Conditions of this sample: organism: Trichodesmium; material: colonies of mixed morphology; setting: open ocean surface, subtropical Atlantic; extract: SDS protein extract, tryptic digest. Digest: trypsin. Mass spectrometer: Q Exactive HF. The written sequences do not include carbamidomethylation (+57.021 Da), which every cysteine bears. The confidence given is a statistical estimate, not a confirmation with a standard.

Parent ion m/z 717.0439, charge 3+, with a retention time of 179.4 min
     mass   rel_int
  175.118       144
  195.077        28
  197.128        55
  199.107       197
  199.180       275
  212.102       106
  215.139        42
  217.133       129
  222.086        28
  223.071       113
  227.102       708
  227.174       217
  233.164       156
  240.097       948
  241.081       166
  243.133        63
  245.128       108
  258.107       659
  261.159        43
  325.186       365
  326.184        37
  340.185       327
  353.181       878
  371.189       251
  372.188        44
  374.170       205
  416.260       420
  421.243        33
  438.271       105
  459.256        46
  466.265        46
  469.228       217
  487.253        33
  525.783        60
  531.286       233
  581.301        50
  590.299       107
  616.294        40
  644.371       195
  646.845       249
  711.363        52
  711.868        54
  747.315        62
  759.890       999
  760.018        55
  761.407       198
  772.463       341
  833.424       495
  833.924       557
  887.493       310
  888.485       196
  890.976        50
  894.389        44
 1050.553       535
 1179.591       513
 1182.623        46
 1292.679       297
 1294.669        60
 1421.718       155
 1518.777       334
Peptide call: EQLIFPEIEYDKIDQIR
How sure: confident, 99%
Modified residues: none
Elemental formula: C98H153N23O31
Error: -0.2 ppm
Intensity explained: 88%
Bonds covered: 14 of 16
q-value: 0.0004
Order not shown by the fragments: E1-Q2, Q15-I16
Annotated peaks:
| m/z | ion |
|---|---|
| 175.12 | y1 |
| 199.11 | internal PE-CO |
| 199.18 | internal LI-CO |
| 215.14 | internal EI-CO |
| 217.13 | internal FP-CO |
| 227.10 | internal PE |
| 227.17 | internal LI |
| 233.16 | internal IF-CO |
| 240.10 | b2-H2O |
| 241.08 | b2-NH3 |
| 243.13 | internal EI |
| 245.13 | internal FP |
| 258.11 | b2 |
| 261.16 | internal IF |
| 340.19 | internal PEI |
| 353.18 | b3-H2O |
| 371.19 | b3 |
| 374.17 | internal FPE |
| 416.26 | y3 |
| 466.27 | b4-H2O |
| 469.23 | internal PEIE |
| 487.25 | internal IFPE |
| 525.78 | y8^2 |
| 531.29 | y4 |
| 581.30 | y9-H2O^2 |
| 590.30 | y9^2 |
| 644.37 | y5 |
| 646.85 | y10^2 |
| 711.36 | y11^2 |
| 711.87 | y11^2 isotope |
| 747.32 | internal PEIEYD |
| 759.89 | y12^2 |
| 772.46 | y6 |
| 833.42 | y13^2 |
| 833.92 | y13^2 isotope |
| 887.49 | y7 |
| 1050.55 | y8 |
| 1179.59 | y9 |
| 1292.68 | y10 |
| 1421.72 | y11 |
| 1518.78 | y12 |